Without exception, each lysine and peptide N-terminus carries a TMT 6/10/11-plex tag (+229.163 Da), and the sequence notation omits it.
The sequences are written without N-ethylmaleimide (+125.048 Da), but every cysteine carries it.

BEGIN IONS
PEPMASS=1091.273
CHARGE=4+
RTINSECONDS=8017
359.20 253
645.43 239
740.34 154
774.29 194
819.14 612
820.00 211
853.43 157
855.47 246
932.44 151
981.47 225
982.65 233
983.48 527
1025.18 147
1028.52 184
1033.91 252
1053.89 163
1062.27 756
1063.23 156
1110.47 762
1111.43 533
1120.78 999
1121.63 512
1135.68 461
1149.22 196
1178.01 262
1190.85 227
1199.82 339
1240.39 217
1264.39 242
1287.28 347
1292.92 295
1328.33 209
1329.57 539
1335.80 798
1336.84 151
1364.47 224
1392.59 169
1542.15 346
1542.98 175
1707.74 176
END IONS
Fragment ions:
mz,ion
359.20,y3
645.43,y6
774.29,y7
932.44,y9
1033.91,y21^2
1062.27,y22^2
1135.68,y23^2
1199.82,y24^2
1264.39,y25^2
1328.33,y26^2
740.34,b4
853.43,b5
981.47,b6
1110.47,b7
819.14,b12^2
1707.74,b13
1120.78,b17^2
1149.22,b18^2
1178.01,b19^2
1392.59,b23^2
1542.15,b26^2
1111.43,b7 iso1
Ranked matches:
* MYTDIQEPMLNAAQEQFGGNPFASLVSSSSSAEGTQPSR (highly likely, 90%)
Calculated monoisotopic mass: 4361.0419 Da | Cleavages seen: 18 of 38 | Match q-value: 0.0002 | Precursor neutral mass: 4361.063 Da | Order not shown by the fragments: M1-D4, P8-A12, N20-A23, S24-V26, S31-A32, G34-Q36, P37-R39

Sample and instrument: The biological source of the sample is Mus musculus. Protease: trypsin. Acquisition: CID on LTQ Orbitrap Velos. Fragments were measured at unit resolution, so match them within 0.5 m/z.